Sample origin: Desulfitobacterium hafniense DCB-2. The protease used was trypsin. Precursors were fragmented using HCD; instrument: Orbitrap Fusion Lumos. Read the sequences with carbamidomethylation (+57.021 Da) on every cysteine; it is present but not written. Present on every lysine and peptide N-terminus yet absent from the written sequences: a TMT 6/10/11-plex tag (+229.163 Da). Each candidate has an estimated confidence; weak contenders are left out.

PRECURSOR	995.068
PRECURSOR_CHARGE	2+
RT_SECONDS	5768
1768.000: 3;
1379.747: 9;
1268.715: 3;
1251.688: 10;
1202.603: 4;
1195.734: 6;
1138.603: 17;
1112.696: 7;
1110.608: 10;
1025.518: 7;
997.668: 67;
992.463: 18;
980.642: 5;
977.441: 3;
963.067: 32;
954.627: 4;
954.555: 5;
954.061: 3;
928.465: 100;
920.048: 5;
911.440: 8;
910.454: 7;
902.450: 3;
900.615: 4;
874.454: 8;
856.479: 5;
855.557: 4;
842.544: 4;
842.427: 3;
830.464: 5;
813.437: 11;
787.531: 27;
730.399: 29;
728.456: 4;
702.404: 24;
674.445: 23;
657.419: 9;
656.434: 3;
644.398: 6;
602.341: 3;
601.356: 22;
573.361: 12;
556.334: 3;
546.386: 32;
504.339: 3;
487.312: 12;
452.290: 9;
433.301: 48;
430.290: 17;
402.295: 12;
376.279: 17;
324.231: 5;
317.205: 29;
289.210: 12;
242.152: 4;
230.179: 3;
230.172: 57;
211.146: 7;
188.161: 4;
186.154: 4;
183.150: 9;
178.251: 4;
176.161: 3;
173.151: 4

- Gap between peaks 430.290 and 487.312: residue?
  The gap is 57.022, which matches glycine (G), residue mass 57.021.

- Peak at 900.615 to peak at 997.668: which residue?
  The gap amounts to 97.053; the matching residue is proline (P) at residue mass 97.053.

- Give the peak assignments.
  y1 +K = 376.279 | y2 +G = 433.301 | y3 +I = 546.386 | y4 +Q = 674.445 | y5 +L = 787.531 | y6 +I = 900.615 | y7 +P = 997.668 | y8 +D = 1112.696 | b1 +S = 317.205 | b2 +L = 430.290 | b3 +G = 487.312 | b4 +N = 601.356 | b5 +E = 730.399 | b7 +M(+15.99)D = 992.463 | b9 +PI = 1202.603 | y4-H2O = 656.434 | y4-NH3 = 657.419 | y7-NH3 = 980.642 | y9-CH4SO = 1195.734 | b6-CH4SO = 813.437 | b7-CH4SO = 928.465 | b8-CH4SO = 1025.518 | b9-CH4SO = 1138.603 | b10-CH4SO = 1251.688 | b11-CH4SO = 1379.747 | a1 = 289.210 | a2 = 402.295 | a4 = 573.361 | a5 = 702.404 | parent-CH4SO++ = 963.067 | internal PI-CO = 183.150 | internal PI = 211.146 | internal LQ = 242.152 | internal PIL = 324.231 | internal PILQ = 452.290 | tag ion = 230.172

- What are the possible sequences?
  SLGNEM(+15.99)DPILQIGK [99%]

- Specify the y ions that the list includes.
  y1, y2, y3, y4, y5, y6, y7 and y8.

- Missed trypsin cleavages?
  No missed sites.